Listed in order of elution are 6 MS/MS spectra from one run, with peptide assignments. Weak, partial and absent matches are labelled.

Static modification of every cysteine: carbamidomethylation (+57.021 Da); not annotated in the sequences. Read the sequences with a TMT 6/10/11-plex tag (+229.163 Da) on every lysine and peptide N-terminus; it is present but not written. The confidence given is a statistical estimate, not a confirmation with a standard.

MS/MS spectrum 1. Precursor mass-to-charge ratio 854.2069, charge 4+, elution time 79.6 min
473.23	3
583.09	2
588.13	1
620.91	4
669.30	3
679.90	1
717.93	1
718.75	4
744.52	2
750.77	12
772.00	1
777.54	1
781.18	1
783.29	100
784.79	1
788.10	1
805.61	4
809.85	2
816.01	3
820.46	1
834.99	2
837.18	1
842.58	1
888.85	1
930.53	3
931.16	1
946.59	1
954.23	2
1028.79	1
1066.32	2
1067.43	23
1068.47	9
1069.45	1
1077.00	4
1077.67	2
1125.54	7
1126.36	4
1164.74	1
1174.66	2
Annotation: y(13)^3+ (620.91); y(16)^3+ (718.75); y(17)^3+ or y(18)-98^3+ (750.77); y(18)^3+ (783.29); y(13)^2+ (930.53); b(7) (1067.43); b(7) 13C (1068.47)
Rank 1: ETYTDDLPPPPVPPPAIKS[Phospho]PTAQSK (0.50); alternatively ETYTDDLPPPPVPPPAIKSPTAQS[Phospho]K (0.25); alternatively ETYTDDLPPPPVPPPAIKSPT[Phospho]AQSK (0.15)
These differ only in where the modification sits.

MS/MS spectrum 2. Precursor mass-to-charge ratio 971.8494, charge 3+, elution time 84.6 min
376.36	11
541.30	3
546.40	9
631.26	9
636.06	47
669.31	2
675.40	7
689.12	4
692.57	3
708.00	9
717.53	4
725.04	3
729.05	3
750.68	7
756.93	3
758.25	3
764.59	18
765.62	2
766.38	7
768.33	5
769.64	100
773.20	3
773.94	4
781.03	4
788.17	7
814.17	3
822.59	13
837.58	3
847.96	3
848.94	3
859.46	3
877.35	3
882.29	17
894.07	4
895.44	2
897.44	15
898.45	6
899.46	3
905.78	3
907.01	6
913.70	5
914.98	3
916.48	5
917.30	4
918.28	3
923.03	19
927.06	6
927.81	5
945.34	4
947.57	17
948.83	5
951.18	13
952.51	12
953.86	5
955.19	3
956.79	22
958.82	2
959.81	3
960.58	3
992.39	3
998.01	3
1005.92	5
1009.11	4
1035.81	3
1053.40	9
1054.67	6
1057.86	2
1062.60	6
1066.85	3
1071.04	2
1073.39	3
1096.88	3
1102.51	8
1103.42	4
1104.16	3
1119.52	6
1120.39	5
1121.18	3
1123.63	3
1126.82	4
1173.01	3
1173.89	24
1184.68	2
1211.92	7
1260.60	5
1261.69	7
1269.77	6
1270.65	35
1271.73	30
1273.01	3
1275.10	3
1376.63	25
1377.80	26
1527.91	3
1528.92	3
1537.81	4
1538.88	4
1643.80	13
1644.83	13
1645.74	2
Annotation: y(1) (376.36); b(3) (541.30); y(3) (546.40); y(10)^2+ (636.06); b(4) (669.31); y(4) (675.40); y(11)^2+ (692.57); b(5) (768.33); y(13)^2+ (769.64); b(13)^2+ (822.59); y(15)^2+ (882.29); b(6) (897.44); y(17)^2+ (1009.11); b(8)-98 (1053.40); y(8) (1102.51); y(8) 13C (1103.42); y(9) (1173.89); y(10) (1270.65); y(10) 13C (1271.73); b(10) (1376.63); b(10) 13C (1377.80); y(13) (1537.81); y(13) 13C (1538.88); b(13) (1643.80); b(13) 13C (1644.83)
Rank 1: TPIQVESS[Phospho]PQPGLPAGEQLEGLK (0.80); alternatively TPIQVES[Phospho]SPQPGLPAGEQLEGLK (0.15)
These differ only in where the modification sits.

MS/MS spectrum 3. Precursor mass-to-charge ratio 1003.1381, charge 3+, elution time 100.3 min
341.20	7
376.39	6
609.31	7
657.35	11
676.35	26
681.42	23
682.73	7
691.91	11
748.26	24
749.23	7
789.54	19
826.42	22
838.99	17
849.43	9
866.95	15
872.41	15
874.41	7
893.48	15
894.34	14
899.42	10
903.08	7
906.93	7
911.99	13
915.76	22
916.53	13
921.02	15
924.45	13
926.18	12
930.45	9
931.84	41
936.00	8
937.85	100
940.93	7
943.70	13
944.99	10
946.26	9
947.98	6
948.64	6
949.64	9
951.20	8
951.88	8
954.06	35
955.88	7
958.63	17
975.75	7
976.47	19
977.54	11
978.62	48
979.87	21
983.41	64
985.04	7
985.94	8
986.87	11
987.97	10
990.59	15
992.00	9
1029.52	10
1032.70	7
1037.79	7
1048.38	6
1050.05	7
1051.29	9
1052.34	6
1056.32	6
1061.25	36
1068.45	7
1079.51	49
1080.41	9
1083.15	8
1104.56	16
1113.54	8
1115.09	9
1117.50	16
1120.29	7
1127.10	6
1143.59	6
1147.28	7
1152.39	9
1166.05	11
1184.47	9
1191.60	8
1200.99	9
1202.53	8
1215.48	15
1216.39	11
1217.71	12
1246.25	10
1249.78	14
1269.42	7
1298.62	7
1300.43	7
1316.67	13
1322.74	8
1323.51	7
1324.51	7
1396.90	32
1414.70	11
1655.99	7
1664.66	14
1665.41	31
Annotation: b(10)^2+ or y(11)^2+ (657.35); y(6) (676.35); b(11)-98^2+ (691.91); y(7) (789.54); b(13)-18^2+ or y(14)-18^2+ (838.99); b(6) (849.43); y(8)-98 (872.41); b(15)-98^2+ (921.02); y(16)-18^2+ (955.88); y(17)^2+ (1029.52); b(17)-98^2+ (1061.25); b(8) (1079.51); b(8) 13C (1080.41); b(18)-98^2+ (1117.50); y(10) (1184.47); b(19)-18^2+ (1200.99); y(11)-98 (1215.48); y(11)-98 13C (1216.39); y(12)-98 (1316.67); y(12) (1414.70)
Rank 1: SGLFTNTEPHS[Phospho]ITEDVT[Phospho]ISAVMLR (0.80); alternatively SGLFTNTEPHS[Phospho]IT[Phospho]EDVTISAVMLR (0.15)
These differ only in where the modification sits.

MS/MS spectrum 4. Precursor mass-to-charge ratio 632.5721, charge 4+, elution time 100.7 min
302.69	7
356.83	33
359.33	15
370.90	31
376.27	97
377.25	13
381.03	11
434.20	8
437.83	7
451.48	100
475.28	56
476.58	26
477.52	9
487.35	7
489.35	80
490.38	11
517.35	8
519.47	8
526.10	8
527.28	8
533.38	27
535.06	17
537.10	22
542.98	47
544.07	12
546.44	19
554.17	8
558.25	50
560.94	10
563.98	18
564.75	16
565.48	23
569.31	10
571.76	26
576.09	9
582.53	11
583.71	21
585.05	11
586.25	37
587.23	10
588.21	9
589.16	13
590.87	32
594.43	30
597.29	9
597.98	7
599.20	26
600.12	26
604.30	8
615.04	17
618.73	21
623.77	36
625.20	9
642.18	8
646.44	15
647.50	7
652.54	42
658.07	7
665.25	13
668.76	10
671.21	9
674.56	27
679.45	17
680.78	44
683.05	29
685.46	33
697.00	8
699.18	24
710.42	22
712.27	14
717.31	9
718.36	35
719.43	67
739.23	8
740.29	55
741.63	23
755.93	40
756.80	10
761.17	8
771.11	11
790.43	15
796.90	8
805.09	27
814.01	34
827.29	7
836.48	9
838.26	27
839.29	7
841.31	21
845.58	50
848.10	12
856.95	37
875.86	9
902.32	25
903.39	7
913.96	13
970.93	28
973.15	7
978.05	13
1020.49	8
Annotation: y(3)^2+ (302.69); y(1) (376.27); y(1) 13C (377.25); y(2) (489.35); y(2) 13C (490.38); b(4) (586.25); b(4) 13C (587.23); y(3) (604.30); y(4) (719.43)
Rank 1: GSVILDS[Phospho]GHLSTASSSDDLK (0.35); alternatively GSVILDSGHLSTASS[Phospho]SDDLK (0.20); alternatively GSVILDSGHLSTASSS[Phospho]DDLK (0.15); alternatively GSVILDSGHLSTAS[Phospho]SSDDLK (0.15)
These differ only in where the modification sits.

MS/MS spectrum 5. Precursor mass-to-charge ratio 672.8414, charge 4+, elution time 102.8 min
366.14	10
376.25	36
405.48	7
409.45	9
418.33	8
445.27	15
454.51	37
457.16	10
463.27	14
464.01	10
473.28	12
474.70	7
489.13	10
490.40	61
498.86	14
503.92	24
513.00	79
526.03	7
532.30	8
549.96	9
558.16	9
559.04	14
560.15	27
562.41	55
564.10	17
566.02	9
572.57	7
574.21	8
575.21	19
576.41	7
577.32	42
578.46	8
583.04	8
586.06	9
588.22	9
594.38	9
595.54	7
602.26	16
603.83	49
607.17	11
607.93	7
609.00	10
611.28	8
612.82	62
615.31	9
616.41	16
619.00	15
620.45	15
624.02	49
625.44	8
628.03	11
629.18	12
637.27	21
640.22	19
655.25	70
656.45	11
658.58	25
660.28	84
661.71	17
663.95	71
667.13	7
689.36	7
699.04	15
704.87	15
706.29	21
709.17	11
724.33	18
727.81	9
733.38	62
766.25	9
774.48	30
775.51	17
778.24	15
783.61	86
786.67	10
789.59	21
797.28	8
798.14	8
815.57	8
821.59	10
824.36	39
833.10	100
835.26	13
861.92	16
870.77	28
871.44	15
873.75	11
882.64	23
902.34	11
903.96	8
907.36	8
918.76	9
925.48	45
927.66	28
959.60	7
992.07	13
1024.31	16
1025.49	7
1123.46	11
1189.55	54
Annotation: y(1) (376.25); y(6)^2+ (474.70); y(2) (490.40); b(10)-98^2+ (564.10); y(3) (577.32); y(3) 13C (578.46); b(10)-18^2+ (603.83); b(5)-98 (611.28); b(10)^2+ (612.82); b(11)-98^2+ (620.45); y(4)-17 (689.36); y(4) (706.29); b(12)^2+ or y(10)^2+ (733.38); y(11)^2+ (783.61); b(13)^2+ (797.28); y(12)^2+ (833.10); y(5) (835.26); y(13)^2+ (882.64); b(7)-18 (907.36); b(7) (925.48); b(15)^2+ (927.66); b(16)^2+ (992.07); b(9) (1123.46)
Rank 1: TGS[Phospho]PGSEVVTLQQFLEESNK (0.90); alternatively TGSPGS[Phospho]EVVTLQQFLEESNK (0.05)
These differ only in where the modification sits.

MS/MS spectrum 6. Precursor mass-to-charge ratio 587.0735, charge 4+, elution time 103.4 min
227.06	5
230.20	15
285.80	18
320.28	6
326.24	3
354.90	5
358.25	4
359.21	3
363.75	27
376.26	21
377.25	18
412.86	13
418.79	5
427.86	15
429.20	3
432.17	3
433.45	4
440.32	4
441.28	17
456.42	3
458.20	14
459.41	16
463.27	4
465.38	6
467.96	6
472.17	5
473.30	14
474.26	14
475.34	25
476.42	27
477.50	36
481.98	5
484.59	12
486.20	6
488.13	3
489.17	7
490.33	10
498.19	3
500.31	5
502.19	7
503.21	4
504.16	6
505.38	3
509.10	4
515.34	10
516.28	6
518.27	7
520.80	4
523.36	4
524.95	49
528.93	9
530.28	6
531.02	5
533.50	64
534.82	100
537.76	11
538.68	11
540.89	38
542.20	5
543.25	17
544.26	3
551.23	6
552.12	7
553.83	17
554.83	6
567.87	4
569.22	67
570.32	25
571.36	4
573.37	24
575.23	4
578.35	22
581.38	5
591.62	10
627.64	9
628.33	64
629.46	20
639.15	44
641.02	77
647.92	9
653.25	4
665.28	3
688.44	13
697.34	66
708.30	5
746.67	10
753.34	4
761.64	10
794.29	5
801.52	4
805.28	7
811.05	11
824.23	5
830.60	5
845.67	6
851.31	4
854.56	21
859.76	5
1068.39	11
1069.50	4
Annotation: y(3)^2+ (285.80); y(1) (376.26); y(5)^2+ (412.86); y(6)-98^2+ or b(6)^2+ (427.86); y(2) (473.30); b(3) (515.34); y(7)^2+ (533.50); b(8)^2+ (534.82); b(9)^2+ (591.62); b(4) (628.33); b(4) 13C (629.46); y(9)^2+ (639.15); b(10)^2+ (641.02); y(10)-98^2+ (647.92); b(11)^2+ or y(10)^2+ (697.34); y(11)^2+ (746.67); b(12)^2+ (761.64); y(12)^2+ (811.05); b(6) or y(6)-98 (854.56); b(8) (1068.39); b(8) 13C (1069.50)
Rank 1: GLDIPEVDLVIQSS[Phospho]PPK (0.95)

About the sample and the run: The biological source of the sample is Homo sapiens. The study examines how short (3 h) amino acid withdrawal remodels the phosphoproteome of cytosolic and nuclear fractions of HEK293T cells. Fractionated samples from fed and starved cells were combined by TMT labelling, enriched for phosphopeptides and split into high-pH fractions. Recorded for this sample: strain: HEK293T; material: cells; extract: phosphopeptide enrichment (Fe-NTA); fraction: 6. Peptides were generated by digestion with trypsin. Mass spectrometer Orbitrap Fusion Lumos, fragmentation CID. Low-resolution MS/MS; allow 0.5 m/z on fragment masses.